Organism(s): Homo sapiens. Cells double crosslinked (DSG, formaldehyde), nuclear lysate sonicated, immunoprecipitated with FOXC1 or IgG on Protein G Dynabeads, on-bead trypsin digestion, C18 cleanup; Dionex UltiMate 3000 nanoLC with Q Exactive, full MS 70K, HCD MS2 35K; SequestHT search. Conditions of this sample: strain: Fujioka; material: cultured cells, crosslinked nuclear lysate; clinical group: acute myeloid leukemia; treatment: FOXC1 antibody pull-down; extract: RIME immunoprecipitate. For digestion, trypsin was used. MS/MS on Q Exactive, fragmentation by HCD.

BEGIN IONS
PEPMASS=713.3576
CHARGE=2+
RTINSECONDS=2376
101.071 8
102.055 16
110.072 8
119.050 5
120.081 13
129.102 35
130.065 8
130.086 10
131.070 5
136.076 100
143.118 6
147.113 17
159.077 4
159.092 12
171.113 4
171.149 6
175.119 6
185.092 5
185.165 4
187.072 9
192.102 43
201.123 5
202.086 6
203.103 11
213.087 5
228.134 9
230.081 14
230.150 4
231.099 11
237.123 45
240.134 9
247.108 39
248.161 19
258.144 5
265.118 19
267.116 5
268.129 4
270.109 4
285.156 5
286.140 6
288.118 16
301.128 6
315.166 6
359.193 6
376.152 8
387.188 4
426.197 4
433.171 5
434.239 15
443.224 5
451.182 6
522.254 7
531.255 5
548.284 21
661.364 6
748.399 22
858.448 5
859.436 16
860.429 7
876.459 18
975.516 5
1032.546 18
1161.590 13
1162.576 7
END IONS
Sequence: YTEGVQSLNWTK - near certain, 99%
PTMs: none
Error: +4.9 ppm
Share of listed intensity explained: 77%
Bond coverage: 10 of 11
Protein: FACT complex subunit SPT16 (SUPT16H, Q9Y5B9)
Residues: 893-904
Residues the ladder does not order: Y1-T2
Peak identities:
Y immonium 136.076
a2 237.123
b2-H2O 247.108
y1-H2O 129.102
y6 748.399
y4 548.284
y2 248.161
b2 265.118
y9 1032.546
y7 876.459
y1 147.113
y7-NH3 859.436
E immonium 102.055
internal-TEG 288.118
y3 434.239
y10 1161.590
W immonium 159.092
internal-TE-CO 203.103
internal-TE 231.099
y1-NH3 130.086
internal-EG 187.072
internal-VQ 228.134
Q immonium 101.071
b3-H2O 376.152
b4 451.182
y5 661.364
internal-EGV 286.140
internal-VQS 315.166
internal-NW 301.128
y4-NH3 531.255
internal-QSLN 443.224
y8 975.516
internal-SL 201.123
y7-H2O 858.448
internal-GVQ 285.156
internal-TE-H2O 213.087
b4-H2O 433.171
internal-EG-CO 159.077
internal-TEG-H2O 270.109
y2-H2O 230.150
internal-EGV-H2O 268.129
internal-TEGV 387.188